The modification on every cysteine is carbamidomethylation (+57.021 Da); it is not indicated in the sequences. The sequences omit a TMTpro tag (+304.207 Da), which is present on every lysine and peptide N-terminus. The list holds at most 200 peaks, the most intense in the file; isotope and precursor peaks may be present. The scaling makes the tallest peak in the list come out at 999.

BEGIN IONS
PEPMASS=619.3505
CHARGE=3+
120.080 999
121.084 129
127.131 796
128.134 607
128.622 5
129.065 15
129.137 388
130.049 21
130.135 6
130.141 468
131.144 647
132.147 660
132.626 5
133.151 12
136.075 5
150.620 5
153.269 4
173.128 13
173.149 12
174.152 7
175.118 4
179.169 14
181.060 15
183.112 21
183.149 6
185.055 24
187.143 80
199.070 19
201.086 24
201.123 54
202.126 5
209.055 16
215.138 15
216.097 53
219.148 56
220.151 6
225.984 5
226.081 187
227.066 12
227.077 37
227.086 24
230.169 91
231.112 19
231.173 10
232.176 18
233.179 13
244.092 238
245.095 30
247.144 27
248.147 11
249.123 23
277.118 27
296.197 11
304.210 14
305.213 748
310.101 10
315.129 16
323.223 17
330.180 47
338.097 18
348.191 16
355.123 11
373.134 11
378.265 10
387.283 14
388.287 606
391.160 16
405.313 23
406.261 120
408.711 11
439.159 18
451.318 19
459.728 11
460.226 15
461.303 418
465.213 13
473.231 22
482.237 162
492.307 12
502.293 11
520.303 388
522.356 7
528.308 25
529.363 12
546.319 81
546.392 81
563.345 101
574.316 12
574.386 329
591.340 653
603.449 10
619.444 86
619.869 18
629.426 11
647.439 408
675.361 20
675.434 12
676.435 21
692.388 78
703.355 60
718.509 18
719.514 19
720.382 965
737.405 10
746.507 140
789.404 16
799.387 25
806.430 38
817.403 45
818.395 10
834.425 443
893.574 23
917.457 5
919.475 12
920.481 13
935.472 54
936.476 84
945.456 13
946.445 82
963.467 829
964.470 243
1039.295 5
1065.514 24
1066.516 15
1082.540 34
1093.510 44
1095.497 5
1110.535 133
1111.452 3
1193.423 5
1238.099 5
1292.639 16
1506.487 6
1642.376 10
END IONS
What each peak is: 451.318 (y1 +K), 647.439 (y3 +T[Dehydrated]I), 746.507 (y4 +V), 893.574 (y5 +F), 406.261 (b1 +T), 520.303 (b2 +N), 591.340 (b3 +A), 720.382 (b4 +E), 834.425 (b5 +N), 963.467 (b6 +E), 1110.535 (b7 +F), 1292.639 (b9 +VT[Dehydrated]), 546.392 (y2-H2O), 629.426 (y3-H2O), 502.293 (b2-H2O), 574.316 (b3-NH3), 703.355 (b4-NH3), 817.403 (b5-NH3), 945.456 (b6-H2O), 946.445 (b6-NH3), 1093.510 (b7-NH3), 378.265 (a1), 492.307 (a2), 563.345 (a3), 692.388 (a4), 806.430 (a5), 935.472 (a6), 1082.540 (a7), 183.112 (int(VT[Dehydrated])), 201.086 (int(AE)), 216.097 (int(EN-CO)), 219.148 (int(FV-CO)), 226.081 (int(EN-H2O)), 244.092 (int(EN)), 247.144 (int(FV)), 249.123 (int(EF-CO)), 277.118 (int(EF)), 296.197 (int(VT[Dehydrated]I)), 315.129 (int(NAE)), 330.180 (int(FVT[Dehydrated])), 355.123 (int(ENE-H2O)), 373.134 (int(ENE)), 391.160 (int(NEF)), 120.080 (imm F), 305.213 (tag ion), 127.131 (tag reporter), 128.134 (tag reporter), 129.137 (tag reporter), 130.135 (tag reporter), 130.141 (tag reporter), 131.144 (tag reporter), 132.147 (tag reporter), 133.151 (tag reporter), 121.084 (imm F isotope), 220.151 (int(FV-CO) isotope), 227.086 (int(EN-H2O) isotope), 245.095 (int(EN) isotope), 248.147 (int(FV) isotope), 964.470 (b6 isotope)
Best candidate: TNAENEFVT[Dehydrated]IK
ID confidence: weak
Precursor neutral mass: 1855.030 Da

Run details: Material from Rattus norvegicus was analysed. The sample: material: primary neurons. Enzyme used for proteolysis: trypsin. Data were collected on Orbitrap Exploris 480. Where isotope peaks gave a fragment's charge, it was converted to its singly charged m/z.